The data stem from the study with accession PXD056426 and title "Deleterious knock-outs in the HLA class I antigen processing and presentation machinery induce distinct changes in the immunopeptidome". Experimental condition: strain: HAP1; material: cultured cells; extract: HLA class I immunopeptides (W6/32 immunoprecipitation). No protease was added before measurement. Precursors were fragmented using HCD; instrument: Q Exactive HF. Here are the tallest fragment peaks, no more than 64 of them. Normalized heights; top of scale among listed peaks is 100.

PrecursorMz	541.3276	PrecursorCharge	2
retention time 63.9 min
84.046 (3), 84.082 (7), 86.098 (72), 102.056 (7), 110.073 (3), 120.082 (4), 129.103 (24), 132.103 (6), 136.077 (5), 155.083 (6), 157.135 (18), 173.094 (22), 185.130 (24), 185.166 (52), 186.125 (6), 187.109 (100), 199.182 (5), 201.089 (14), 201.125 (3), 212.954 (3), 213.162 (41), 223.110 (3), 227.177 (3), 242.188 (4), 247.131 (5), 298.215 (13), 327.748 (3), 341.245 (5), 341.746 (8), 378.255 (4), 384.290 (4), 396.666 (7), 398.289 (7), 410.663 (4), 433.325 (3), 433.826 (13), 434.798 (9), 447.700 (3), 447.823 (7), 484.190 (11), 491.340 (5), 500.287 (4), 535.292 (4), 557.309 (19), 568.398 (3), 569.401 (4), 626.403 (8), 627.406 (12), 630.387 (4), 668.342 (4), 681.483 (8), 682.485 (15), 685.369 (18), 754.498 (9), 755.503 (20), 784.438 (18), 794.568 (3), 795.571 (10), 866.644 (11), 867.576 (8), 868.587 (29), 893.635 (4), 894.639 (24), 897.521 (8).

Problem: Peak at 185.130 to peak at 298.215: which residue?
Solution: Delta = 113.085; match: leucine or isoleucine (L/I) (residue mass 113.084).

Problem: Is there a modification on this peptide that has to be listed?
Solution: None to report.

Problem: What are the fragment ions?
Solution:
247.13,y2
500.29,y4
557.31,y5
685.37,y6
784.44,y7
897.52,y8
185.13,b2
298.22,b3
668.34,y6-NH3
157.14,a2
84.05,imm E-H2O
86.10,imm L/I
102.06,imm E

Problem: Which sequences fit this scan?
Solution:
#1 ALIVQGPREV - 99%
Further peaks fit a co-eluting peptide: VLLKARLVPA (2+), giving y2 187.11, b2 213.16, y6 626.40, b6 681.48, y7 754.50, b7 794.57, y8 867.58, b8 893.64